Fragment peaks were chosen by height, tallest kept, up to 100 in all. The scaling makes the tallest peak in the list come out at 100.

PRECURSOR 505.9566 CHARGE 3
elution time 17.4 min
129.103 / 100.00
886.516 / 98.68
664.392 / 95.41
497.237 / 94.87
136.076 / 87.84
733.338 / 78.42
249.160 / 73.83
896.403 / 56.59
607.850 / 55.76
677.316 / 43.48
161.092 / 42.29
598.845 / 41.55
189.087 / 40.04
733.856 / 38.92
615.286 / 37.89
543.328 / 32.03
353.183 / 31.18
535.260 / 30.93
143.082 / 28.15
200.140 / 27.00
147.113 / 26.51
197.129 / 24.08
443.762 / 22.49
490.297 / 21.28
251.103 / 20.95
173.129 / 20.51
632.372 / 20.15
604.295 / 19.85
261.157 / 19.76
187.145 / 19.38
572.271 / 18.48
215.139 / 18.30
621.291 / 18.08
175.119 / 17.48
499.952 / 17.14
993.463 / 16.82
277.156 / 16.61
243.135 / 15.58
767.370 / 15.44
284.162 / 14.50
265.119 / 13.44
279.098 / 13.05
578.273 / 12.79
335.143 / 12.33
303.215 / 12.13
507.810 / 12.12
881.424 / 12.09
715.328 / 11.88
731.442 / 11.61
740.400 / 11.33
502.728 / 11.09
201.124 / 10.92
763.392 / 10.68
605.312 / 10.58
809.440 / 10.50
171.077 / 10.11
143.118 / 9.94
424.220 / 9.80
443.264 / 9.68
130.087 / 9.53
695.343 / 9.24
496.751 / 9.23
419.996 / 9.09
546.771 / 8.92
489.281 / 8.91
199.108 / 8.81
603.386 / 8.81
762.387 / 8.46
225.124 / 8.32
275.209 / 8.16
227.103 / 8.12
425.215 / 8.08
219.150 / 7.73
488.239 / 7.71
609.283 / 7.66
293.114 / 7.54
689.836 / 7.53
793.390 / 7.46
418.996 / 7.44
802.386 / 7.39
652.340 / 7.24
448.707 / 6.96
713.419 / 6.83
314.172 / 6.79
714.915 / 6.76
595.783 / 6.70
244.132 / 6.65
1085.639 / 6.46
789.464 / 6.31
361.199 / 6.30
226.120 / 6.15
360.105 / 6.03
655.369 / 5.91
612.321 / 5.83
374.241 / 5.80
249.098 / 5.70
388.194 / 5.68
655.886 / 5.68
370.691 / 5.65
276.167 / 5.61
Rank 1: STLEAKPWISQKK, probability 0.99
Chemical formula: C69H114N18O20
Calculated mass: 1514.8457 Da
Precursor mass error: +1.5 ppm
Intensity explained: 34%
Cleavages seen: 11 of 12
Observed mass: 1514.848 Da
Order not fixed by the main ion series: S10-Q11
Peaks accounted for: 129.10 (y1-H2O), 130.09 (y1-NH3), 147.11 (y1), 161.09 (a2), 171.08 (b2-H2O), 189.09 (b2), 275.21 (y2), 284.16 (b3-H2O), 314.17 (int. LEA), 443.26 (y11 3+), 443.76 (y7 2+), 490.30 (y4), 499.95 (p-H2O 3+), 507.81 (y8 2+), 543.33 (y9 2+), 598.85 (y10-H2O 2+), 603.39 (y5), 607.85 (y10 2+), 612.32 (b11-H2O 2+), 664.39 (y11 2+), 714.92 (y12 2+), 789.46 (y6), 886.52 (y7), 1085.64 (y9)

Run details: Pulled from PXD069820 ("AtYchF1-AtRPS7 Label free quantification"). The sample was sourced from Arabidopsis thaliana. Experimental condition: material: whole seedlings; time: 11 days old. The proteins had been digested by trypsin. Which instrument and fragmentation? Orbitrap Fusion Lumos and HCD.